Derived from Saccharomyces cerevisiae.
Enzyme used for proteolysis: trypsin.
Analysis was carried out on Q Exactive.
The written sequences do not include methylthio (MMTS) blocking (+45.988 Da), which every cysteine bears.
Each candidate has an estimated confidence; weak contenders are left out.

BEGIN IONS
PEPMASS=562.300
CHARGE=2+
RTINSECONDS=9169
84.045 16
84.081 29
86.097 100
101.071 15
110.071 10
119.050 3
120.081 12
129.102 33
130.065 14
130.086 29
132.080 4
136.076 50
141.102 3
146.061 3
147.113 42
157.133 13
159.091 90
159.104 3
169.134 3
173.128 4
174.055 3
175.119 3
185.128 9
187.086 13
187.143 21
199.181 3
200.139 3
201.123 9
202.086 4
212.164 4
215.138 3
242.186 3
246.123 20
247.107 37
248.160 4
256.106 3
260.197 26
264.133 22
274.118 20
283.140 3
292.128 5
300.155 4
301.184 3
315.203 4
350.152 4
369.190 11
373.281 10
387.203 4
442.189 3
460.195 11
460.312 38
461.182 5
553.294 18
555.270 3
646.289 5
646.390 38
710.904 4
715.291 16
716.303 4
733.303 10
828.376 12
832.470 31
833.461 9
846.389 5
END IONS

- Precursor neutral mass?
  1122.585 Da. Working: subtract the proton mass 1.00728 from the m/z, then multiply by 2.

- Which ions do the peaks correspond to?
  147.113 y1 +K
260.197 y2 +L
373.281 y3 +L
460.312 y4 +S
646.390 y5 +W
832.470 y6 +W
292.128 b2 +QY
129.102 y1-18
130.086 y1-17
242.186 y2-18
274.118 b2-18
460.195 b3-18
461.182 b3-17
733.303 b5-18
846.389 b6-18
101.071 a1
264.133 a2
553.294 p-18^2+
173.128 int(SL-28)
201.123 int(SL)
350.152 int(YW)
369.190 int(WSL-18)
387.203 int(WSL)
84.045 Q-17 immonium
84.081 K-17 immonium
86.097 L/I immonium
136.076 Y immonium
159.091 W immonium

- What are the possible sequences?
  QYWWSLLK (99%)

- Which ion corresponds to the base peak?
  The ion at m/z 86.097 is L/I immonium, corresponding to the immonium ion of leucine or isoleucine.

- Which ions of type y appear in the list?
  y1, y2, y3, y4, y5 and y6.